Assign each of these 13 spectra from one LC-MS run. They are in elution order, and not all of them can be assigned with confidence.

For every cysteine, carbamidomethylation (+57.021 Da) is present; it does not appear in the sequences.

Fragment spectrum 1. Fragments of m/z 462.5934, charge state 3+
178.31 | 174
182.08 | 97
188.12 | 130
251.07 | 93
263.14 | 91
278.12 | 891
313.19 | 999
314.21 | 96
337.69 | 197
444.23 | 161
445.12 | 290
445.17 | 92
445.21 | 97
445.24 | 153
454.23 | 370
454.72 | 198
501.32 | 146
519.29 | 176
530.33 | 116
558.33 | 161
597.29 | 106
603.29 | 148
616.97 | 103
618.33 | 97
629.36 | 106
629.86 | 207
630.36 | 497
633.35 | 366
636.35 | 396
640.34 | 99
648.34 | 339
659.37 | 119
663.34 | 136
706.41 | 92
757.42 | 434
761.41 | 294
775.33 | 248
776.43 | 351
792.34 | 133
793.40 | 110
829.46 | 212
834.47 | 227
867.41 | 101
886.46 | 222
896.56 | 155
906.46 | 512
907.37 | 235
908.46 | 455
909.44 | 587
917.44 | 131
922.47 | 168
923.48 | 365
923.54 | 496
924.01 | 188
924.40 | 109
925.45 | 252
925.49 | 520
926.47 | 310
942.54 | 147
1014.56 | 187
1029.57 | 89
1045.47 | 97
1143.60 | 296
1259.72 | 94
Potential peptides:
- [Gln->pyro-Glu]-QKTSLAQEKEKL 0.99
Bond coverage: 10 of 11
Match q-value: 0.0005
Order not fixed by the main ion series: K2-T3
What each peak is: z4 501.32; z5 +E 630.36; z7 +AQ 829.46; z8 +L 942.54; z9 +S 1029.57; z11++ +KT 629.86; c4 445.24; c5 +L 558.33; c6 +A 629.36; c7 +Q 757.42; c8 +E 886.46; c9 +K 1014.56; c10 +E 1143.60; c11++ +K 636.35; z11+H 1259.72; a3 313.19

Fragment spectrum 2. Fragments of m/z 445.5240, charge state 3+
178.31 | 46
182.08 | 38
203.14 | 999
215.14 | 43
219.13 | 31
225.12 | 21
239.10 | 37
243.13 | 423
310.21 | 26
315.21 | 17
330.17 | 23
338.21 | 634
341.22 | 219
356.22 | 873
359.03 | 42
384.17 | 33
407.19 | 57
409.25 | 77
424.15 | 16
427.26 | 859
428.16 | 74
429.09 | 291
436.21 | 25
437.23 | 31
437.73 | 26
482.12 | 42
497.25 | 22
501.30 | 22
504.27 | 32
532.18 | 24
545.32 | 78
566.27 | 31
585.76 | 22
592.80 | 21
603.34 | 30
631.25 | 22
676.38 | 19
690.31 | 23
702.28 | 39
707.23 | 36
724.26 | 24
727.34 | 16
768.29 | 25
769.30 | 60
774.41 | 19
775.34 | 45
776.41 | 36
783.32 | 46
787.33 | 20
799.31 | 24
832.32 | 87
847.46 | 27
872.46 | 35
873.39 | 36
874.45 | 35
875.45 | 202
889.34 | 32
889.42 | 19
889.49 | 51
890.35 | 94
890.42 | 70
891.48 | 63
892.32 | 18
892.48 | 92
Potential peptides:
- WHDPHHDDLY 0.75
What each peak is: y1 +Y 182.08; z6 783.32; c5 690.31; c9++ 585.76

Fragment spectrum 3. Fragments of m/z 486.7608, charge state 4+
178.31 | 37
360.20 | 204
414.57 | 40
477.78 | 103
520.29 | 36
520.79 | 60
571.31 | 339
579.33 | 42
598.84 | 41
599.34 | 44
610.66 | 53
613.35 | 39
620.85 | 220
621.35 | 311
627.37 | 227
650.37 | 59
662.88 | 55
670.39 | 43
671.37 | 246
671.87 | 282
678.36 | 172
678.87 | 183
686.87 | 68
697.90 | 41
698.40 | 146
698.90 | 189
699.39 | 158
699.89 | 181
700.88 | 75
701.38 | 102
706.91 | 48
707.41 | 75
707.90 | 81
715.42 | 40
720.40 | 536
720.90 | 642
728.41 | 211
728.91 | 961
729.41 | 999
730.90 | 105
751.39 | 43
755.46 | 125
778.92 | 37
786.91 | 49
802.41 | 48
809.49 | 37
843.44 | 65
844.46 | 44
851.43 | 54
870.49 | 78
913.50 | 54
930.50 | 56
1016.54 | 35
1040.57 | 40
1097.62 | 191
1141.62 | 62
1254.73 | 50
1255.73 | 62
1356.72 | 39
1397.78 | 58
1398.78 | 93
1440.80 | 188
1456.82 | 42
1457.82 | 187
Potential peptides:
- ELEQERKRAQSEAEKL 0.90
Bond coverage: 9 of 15
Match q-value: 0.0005
Order not fixed by the main ion series: E1-L2, Q4-E5, R8-A9, Q10-S11, A13-K15
What each peak is: z11++ 650.37; z13++ +QE 778.92; z14++ +E 843.44; b11++ 678.36; c6 802.41; c7 +K 930.50; c9++ +RA 579.33; c11++ +QS 686.87; c12++ +E 751.39; c15+++ +AEK 610.66; y5-H2O 571.31; z9+H 1016.54; b11++ isotope 678.87

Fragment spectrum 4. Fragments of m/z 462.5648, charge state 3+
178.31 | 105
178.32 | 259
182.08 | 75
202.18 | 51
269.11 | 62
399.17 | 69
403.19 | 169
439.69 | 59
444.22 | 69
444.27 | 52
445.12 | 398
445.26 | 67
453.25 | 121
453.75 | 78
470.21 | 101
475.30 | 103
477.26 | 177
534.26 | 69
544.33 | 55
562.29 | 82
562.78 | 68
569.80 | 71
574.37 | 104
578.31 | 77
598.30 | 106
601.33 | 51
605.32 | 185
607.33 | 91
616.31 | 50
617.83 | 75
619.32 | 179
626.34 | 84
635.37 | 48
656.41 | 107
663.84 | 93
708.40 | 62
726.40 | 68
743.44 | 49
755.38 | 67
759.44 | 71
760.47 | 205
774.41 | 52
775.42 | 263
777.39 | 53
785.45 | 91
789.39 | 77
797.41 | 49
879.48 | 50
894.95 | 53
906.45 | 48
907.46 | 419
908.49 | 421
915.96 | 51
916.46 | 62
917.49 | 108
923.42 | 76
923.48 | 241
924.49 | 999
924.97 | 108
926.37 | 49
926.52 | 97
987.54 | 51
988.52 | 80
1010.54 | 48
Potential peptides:
- YAM[Oxidation]AKKDPEGLF 0.90
Bond coverage: 8 of 11
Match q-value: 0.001
Order not fixed by the main ion series: Y1-M3, P8-E9
What each peak is: y5 562.29; z7 789.39; z8 +K 917.49; z9 +A 988.52; c3 +YAM[Oxidation] 399.17; c4 +A 470.21; c5 +K 598.30; c6 +K 726.40; c9++ +DPE 534.26; c10++ +G 562.78; c11++ +L 619.32

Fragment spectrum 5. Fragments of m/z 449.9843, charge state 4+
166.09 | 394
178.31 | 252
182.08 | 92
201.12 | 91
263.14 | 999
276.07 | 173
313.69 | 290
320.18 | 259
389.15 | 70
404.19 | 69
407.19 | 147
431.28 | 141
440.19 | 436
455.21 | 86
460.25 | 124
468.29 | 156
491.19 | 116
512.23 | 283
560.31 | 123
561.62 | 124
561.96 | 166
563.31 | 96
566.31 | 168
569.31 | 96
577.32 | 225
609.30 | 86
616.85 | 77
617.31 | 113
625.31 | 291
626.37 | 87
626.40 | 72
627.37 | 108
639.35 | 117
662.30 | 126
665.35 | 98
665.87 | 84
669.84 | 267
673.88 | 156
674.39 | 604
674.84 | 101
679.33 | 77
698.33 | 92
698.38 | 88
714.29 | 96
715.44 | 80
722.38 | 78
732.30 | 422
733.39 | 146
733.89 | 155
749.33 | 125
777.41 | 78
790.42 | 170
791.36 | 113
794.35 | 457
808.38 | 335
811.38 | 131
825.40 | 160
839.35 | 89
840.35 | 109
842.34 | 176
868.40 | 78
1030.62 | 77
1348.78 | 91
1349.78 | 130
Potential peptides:
- SNNAKEAVEHLQKSEL 0.90
Bond coverage: 8 of 15
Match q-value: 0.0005
Order not fixed by the main ion series: S1-N2, K5-E6, A7-Q12
What each peak is: y10++ 577.32; z4 460.25; z10++ 569.31; z13++ +AKE 733.39; z14++ +N 790.42; c4 404.19; c12++ 669.84; c13++ +K 733.89; c14++ +S 777.41; c15+++ +E 561.62; c15+++ isotope 561.96

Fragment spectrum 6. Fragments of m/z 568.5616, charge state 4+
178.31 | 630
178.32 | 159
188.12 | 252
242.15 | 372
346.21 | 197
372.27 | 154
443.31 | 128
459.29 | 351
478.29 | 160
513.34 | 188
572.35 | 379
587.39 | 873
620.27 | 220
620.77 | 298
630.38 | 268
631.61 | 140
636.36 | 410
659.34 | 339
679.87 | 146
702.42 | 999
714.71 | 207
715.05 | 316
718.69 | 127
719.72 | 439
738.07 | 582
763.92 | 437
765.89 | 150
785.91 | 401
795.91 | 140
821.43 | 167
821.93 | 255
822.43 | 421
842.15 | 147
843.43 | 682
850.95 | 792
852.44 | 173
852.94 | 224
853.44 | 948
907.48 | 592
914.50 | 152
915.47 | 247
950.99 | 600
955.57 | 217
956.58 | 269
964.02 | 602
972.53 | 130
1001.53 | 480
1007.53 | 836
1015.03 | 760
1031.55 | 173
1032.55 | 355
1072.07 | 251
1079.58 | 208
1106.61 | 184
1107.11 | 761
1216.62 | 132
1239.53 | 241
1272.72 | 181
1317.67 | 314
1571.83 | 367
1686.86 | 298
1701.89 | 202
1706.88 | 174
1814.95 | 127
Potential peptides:
- IQSLKDDPSQSTNVLGEAKKL 0.99
Bond coverage: 17 of 20
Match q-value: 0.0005
Order not fixed by the main ion series: D7-P8, Q10-S11, N13-V14
What each peak is: z3 +KKL 372.27; z4 +A 443.31; z5 +E 572.35; z9 955.57; z9++ 478.29; z12++ +QST 636.36; z13++ +S 679.87; z15++ +DP 785.91; z16++ +D 843.43; z17++ +K 907.48; z18++ +L 964.02; z19++ +S 1007.53; z20+++ +Q 714.71; b2 +IQ 242.15; c3 +IQS 346.21; c4 +L 459.29; c5 +K 587.39; c6 +D 702.42; c8 +DP 914.50; c9 +S 1001.53; c11 +QS 1216.62; c12 +T 1317.67; c12++ 659.34; c14++ +NV 765.89; c15++ +L 822.43; c16++ +G 850.95; c18++ +EA 950.99; c19++ +K 1015.03; c20+++ +K 719.72; z6+H 630.38; z9+H 956.58; z12+H 1272.72; z15+H 1571.83; z16+H 1686.86; z17+H 1814.95; z20+++ isotope 715.05

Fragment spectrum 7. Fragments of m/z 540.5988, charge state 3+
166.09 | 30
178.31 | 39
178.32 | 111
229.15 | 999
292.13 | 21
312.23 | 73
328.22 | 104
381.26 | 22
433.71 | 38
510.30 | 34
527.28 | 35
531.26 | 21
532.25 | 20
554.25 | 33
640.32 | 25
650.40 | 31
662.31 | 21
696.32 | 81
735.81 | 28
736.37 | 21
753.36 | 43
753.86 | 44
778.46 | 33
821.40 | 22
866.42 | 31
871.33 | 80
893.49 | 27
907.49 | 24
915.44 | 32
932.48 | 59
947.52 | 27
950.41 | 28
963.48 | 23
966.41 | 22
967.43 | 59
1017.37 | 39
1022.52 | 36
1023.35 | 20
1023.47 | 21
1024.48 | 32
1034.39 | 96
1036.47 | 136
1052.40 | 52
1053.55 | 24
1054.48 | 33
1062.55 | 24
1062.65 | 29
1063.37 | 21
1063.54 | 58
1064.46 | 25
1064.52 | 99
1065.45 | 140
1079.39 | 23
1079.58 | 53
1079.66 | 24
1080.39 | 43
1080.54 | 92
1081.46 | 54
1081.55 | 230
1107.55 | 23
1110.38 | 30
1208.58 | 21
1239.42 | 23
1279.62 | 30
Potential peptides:
- HHGLAVFQDEGAEPL 0.90
Bond coverage: 6 of 14
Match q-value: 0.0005
Order not fixed by the main ion series: H1-Q8, E10-G11
What each peak is: y2 +PL 229.15; b13++ 696.32; c8 907.49; c9 +D 1022.52; c11 +EG 1208.58; c12 +A 1279.62; c12++ 640.32; c14++ +EP 753.36; c14++ isotope 753.86

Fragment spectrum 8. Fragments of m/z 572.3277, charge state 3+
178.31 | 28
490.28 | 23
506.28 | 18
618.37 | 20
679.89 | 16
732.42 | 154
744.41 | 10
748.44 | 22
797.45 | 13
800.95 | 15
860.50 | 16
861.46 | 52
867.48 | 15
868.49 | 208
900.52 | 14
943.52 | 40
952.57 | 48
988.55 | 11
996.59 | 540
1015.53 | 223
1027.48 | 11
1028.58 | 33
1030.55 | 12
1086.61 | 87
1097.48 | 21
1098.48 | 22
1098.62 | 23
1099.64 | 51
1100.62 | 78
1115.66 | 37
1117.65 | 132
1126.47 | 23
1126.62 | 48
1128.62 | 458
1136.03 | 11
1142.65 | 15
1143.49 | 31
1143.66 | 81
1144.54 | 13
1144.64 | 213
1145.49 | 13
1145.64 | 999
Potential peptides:
- ARTGKSIEQLEKELL 0.90
Bond coverage: 6 of 14
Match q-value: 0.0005
Order not fixed by the main ion series: A1-R2, T3-S6, I7-E8, L10-K12, E13-L14
What each peak is: y13++ 744.41; z9 1098.62; c6 618.37; c8 +IE 860.50; c9 +Q 988.55; c12++ +LEK 679.89; c14++ +EL 800.95; c10-H 1100.62

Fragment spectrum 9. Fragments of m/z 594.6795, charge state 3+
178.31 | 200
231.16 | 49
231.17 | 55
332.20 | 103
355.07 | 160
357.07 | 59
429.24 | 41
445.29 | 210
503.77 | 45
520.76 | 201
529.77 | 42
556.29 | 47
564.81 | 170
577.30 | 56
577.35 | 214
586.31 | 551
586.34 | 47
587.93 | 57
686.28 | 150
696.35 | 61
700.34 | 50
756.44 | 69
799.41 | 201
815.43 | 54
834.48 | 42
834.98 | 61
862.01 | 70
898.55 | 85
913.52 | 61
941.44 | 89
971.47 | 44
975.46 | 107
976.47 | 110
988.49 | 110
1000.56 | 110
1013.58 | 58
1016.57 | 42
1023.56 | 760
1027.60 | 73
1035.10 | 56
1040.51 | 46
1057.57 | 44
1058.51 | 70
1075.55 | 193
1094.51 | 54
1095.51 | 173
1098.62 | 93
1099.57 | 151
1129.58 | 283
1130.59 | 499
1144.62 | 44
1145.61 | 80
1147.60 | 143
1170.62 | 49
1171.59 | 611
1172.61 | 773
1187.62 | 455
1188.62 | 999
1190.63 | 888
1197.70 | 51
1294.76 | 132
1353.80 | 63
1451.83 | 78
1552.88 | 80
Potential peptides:
- RGTLDPVEKALRDAKL 0.90
Bond coverage: 9 of 15
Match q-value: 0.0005
Order not fixed by the main ion series: R1-G2, D5-V7, A10-L11, D13-K15
What each peak is: z5 586.34; z8 +KAL 898.55; z9 +E 1027.60; z13 1451.83; z14 +T 1552.88; c2 +RG 231.16; c3 +T 332.20; c4 +L 445.29; c7 +DPV 756.44; c9 +EK 1013.58; c11 +AL 1197.70; c12 +R 1353.80; c15++ +DAK 834.48; y4-NH3 429.24; c15++ isotope 834.98

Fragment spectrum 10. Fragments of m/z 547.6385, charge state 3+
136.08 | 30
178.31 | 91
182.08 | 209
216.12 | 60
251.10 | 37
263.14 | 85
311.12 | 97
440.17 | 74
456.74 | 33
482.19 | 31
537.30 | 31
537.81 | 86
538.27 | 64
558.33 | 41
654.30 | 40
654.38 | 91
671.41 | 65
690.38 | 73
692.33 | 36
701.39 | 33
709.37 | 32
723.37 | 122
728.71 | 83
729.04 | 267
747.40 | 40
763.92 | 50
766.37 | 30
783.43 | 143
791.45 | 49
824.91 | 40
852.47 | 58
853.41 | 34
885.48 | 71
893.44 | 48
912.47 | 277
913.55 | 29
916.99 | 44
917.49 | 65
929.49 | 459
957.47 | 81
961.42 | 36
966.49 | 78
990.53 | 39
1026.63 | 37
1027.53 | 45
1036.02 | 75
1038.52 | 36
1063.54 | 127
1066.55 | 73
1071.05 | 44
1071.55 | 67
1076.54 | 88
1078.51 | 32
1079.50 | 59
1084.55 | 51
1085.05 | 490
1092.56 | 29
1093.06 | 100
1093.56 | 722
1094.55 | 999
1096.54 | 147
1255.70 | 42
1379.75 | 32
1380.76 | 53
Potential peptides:
- EITPSRVILDGGDRL 0.85
Bond coverage: 5 of 14
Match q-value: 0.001
Order not fixed by the main ion series: E1-R6, V7-I8, D10-G12, D13-R14
What each peak is: c6 701.39; c8 +VI 913.55; c9 +L 1026.63; c12 +DGG 1255.70; c14++ +DR 763.92; y13-H2O 1380.76

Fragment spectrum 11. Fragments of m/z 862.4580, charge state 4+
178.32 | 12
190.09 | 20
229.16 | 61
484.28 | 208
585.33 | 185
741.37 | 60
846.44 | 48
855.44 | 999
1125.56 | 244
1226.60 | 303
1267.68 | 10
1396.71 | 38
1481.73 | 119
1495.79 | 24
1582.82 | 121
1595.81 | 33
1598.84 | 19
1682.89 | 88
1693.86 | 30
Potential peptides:
- NVEIDPEIQKVKSREREQIKSLNNQFASF 0.60
What each peak is: y12 1396.71

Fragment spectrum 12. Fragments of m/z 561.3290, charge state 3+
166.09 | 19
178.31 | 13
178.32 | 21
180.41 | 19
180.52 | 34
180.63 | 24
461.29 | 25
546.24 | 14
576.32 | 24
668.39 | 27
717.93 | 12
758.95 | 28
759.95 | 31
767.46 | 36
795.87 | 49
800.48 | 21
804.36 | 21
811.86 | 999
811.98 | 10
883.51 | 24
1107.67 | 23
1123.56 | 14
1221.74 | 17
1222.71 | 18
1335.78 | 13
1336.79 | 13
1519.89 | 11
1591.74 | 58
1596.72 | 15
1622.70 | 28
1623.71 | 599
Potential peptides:
- FAPKDLPPLPKNVVF 0.90
Bond coverage: 8 of 14
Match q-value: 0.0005
Order not fixed by the main ion series: A2-K4, L6-P8, L9-K11
What each peak is: y1 +F 166.09; z7 800.48; z10 +LPP 1107.67; z11 +D 1222.71; z14++ +APK 759.95; b14++ 758.95; c4 461.29; c5 +D 576.32; c8 +LPP 883.51; c11 +LPK 1221.74; c12 +N 1335.78; c12++ 668.39; c13++ +V 717.93; c14++ +V 767.46; z14+H 1519.89; c12 isotope 1336.79

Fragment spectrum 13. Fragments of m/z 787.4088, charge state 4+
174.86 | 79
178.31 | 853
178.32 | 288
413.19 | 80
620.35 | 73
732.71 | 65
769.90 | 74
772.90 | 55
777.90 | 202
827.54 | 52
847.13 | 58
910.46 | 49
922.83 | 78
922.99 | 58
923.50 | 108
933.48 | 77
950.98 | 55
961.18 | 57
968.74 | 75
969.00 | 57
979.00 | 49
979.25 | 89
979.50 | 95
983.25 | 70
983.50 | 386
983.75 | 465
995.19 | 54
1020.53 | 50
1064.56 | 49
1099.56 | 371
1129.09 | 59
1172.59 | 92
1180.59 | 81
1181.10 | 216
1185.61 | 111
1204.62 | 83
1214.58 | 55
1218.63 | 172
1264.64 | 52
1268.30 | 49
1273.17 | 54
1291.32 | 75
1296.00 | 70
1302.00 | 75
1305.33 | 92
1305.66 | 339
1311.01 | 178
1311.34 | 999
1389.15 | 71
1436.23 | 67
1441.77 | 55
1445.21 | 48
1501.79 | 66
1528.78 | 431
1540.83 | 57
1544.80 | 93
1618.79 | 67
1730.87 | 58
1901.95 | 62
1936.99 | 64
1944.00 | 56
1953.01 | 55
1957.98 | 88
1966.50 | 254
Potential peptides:
- MKLTEDREQIRQGLEELQKVLPGGDTY 0.90
Bond coverage: 11 of 26
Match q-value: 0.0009
Order not fixed by the main ion series: M1-K2, L3-E5, D6-R7, Q9-R11, G13-E15, L17-Q18, K19-G24, T26-Y27
What each peak is: z9 933.48; z16 1730.87; z19++ +QIR 1064.56; z20++ +E 1129.09; z22++ +DR 1264.64; z25++ +LTE 1436.23; b12 1528.78; b16++ 979.00; b18++ +LQ 1099.56; c5 620.35; c15++ 922.99; c24+++ 922.83; c25+++ +D 961.18; y14-NH3 1544.80; y14-NH3++ 772.90; b20-NH3++ 1204.62; b16++ isotope 979.50

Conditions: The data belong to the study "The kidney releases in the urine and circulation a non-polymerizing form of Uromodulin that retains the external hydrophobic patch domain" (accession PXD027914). The sample originates from Homo sapiens. Sample conditions: method: Orbitrap Fusion Lumos, chymotrypsin digest, EThcD. Enzyme used for proteolysis: chymotrypsin. Dissociation method: EThcD.